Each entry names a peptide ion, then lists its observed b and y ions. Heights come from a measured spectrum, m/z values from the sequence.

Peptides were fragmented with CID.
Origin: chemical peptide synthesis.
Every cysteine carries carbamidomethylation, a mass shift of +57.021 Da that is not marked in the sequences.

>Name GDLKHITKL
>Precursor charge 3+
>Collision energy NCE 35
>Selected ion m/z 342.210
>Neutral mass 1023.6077
'130.602': 3 "y2^2"
'132.102': 10 "y1"
'173.056': 21 "b2"
'237.668': 18 "y4^2"
'260.197': 5 "y2"
'276.150': 26 "b5^2"
'286.140': 35 "b3"
'306.197': 8 "y5^2"
'332.692': 32 "b6^2"
'361.245': 27 "y3"
'370.245': 31 "y6^2"
'383.216': 3 "b7^2"
'414.235': 5 "b4"
'426.787': 100 "y7^2"
'447.264': 27 "b8^2"
'474.329': 21 "y4"
'484.300': 4 "y8^2"
'551.294': 17 "b5"
'611.388': 5 "y5"
//

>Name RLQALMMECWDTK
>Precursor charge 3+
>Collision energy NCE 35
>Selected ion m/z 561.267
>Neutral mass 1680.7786
'182.097': 1 "y3^2"
'199.629': 1 "b3^2"
'235.148': 8 "b4^2"
'248.160': 18 "y2"
'270.192': 6 "b2"
'291.690': 17 "b5^2"
'355.152': 18 "y5^2"
'357.210': 36 "b6^2"
'363.187': 24 "y3"
'398.251': 10 "b3"
'419.674': 17 "y6^2"
'422.730': 33 "b7^2"
'469.288': 46 "b4"
'485.194': 81 "y7^2"
'487.252': 99 "b8^2"
'549.267': 74 "y4"
'550.714': 51 "y8^2"
'567.267': 7 "b9^2"
'582.372': 85 "b5"
'607.256': 4 "y9^2"
'642.775': 4 "y10^2"
'660.307': 46 "b10^2"
'706.804': 6 "y11^2"
'709.297': 81 "y5"
'713.413': 100 "b6"
'717.820': 61 "b11^2"
'763.346': 8 "y12^2"
'768.344': 89 "b12^2"
'838.340': 72 "y6"
'844.453': 22 "b7"
'969.380': 47 "y7"
'973.496': 6 "b8"
'1100.421': 12 "y8"
'1133.526': 3 "b9"
//

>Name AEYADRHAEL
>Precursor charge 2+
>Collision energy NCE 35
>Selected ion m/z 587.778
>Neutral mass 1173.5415
'201.087': 6 "b2"
'332.182': 2 "y3"
'364.150': 3 "b3"
'422.191': 16 "b7^2"
'435.187': 2 "b4"
'457.709': 23 "b8^2"
'469.241': 2 "y4"
'487.738': 37 "y8^2"
'522.231': 100 "b9^2"
'550.214': 5 "b5"
'552.259': 4 "y9^2"
'625.342': 13 "y5"
'706.315': 5 "b6"
'740.369': 9 "y6"
'811.406': 12 "y7"
'843.374': 13 "b7"
'914.411': 12 "b8"
'974.469': 8 "y8"
//